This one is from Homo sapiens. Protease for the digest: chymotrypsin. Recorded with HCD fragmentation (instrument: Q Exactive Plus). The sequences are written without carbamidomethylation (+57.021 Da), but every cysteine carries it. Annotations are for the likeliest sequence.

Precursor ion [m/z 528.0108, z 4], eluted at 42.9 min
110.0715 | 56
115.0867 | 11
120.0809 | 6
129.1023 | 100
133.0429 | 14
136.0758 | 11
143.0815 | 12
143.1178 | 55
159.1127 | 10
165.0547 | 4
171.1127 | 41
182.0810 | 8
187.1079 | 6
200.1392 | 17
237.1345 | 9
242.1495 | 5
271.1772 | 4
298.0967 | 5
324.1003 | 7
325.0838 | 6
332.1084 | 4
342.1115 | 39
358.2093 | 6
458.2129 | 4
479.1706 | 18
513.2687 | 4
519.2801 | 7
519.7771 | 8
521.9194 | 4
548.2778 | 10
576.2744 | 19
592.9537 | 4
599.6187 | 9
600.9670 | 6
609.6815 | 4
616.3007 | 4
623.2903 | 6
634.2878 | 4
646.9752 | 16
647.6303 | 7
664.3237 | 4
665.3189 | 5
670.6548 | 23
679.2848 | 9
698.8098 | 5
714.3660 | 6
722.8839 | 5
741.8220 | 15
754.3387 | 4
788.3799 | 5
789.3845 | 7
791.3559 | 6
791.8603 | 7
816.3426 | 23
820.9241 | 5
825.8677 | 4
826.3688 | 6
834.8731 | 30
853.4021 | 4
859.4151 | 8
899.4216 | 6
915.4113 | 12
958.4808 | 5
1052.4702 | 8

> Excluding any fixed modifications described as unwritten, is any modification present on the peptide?
No, there is none to report.

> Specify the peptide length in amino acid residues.
19 residues.

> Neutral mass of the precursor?
A neutral mass of 2108.014 Da follows from (m/z − 1.00728) × 4.

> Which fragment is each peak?
182.0810 -> y1 +Y, 342.1115 -> y2 +C, 479.1706 -> y3 +H, 679.2848 -> y5 +SL, 816.3426 -> y6 +H, 915.4113 -> y7 +V, 458.2129 -> y7^2+, 1052.4702 -> y8 +H, 576.2744 -> y9^2+ +V, 741.8220 -> y12^2+ +SED, 791.3559 -> y13^2+ +V, 834.8731 -> y14^2+ +S, 599.6187 -> y15^3+ +K, 623.2903 -> y16^3+ +A, 646.9752 -> y17^3+ +A, 670.6548 -> y18^3+ +A, 171.1127 -> b2 +VA, 242.1495 -> b3 +A, 958.4808 -> b10, 324.1003 -> y2-H2O, 825.8677 -> y14-H2O^2+, 143.1178 -> a2, 115.0867 -> internal AA-CO, 143.0815 -> internal AA, 159.1127 -> internal SV-CO, 187.1079 -> internal SV, 200.1392 -> internal AK, 237.1345 -> internal VH, 271.1772 -> internal AAK, 298.0967 -> internal HC, 332.1084 -> internal SED, 358.2093 -> internal AAKS, 110.0715 -> imm. H, 133.0429 -> imm. C(cam), 136.0758 -> imm. Y, 791.8603 -> y13^2+ iso1, 826.3688 -> y14-H2O^2+ iso1

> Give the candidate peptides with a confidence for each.
VAAAKSVSEDVHVHSLHCY (prob. 99%)

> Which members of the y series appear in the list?
y1, y2, y3, y5, y6, y7, y8, y9, y12, y13, y14, y15, y16, y17 and y18.

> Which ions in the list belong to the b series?
b2, b3 and b10.

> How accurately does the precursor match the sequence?
The expected m/z is 528.0100, making the error +1.5 ppm.

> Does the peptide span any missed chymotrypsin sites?
1 in total, after L16.